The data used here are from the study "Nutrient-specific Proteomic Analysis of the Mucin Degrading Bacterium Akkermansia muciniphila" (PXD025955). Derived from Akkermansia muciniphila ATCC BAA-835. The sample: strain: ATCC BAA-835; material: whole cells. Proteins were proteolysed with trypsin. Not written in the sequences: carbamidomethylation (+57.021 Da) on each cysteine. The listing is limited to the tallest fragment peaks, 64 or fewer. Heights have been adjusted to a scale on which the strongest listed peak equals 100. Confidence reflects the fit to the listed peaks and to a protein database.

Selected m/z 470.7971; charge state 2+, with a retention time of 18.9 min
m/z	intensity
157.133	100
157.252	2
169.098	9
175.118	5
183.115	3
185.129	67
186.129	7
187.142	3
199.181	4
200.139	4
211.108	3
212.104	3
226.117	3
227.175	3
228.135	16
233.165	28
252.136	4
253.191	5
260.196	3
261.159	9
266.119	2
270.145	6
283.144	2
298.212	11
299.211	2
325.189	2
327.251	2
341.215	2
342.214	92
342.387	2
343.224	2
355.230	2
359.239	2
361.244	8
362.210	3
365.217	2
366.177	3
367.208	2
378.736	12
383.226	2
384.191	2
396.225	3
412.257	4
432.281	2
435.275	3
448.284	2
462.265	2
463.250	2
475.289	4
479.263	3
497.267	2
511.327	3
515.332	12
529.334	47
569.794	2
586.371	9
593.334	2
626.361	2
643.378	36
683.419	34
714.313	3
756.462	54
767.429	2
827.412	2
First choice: ALLNPATLK 99%
Modifications: none
Chemical formula: C43H77N11O12
Precursor error: +4.6 ppm
Bond coverage: 7 of 8
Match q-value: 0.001
Protein match: Fumarate hydratase class I (Amuc_2144, B2UPS4)
Protein's organism: Akkermansia muciniphila
Observed mass: 939.580 Da
Peak annotations: 157.13 a2; 185.13 b2; 756.46 y7; 529.33 y5; 643.38 y6; 228.14 internal-LN; 378.74 y7(2+); 298.21 b3; 169.10 internal-PA; 361.24 y3; 270.15 internal-PAT; 412.26 b4; 199.18 internal-LL-CO; 252.14 internal-PAT-H2O; 200.14 internal-LN-CO; 435.28 y8(2+); 260.20 y2; 212.10 internal-NP; 511.33 y5-H2O; 227.18 internal-LL; 396.23 internal-LNPA; 325.19 internal-LNP; 432.28 y4; 383.23 internal-PATL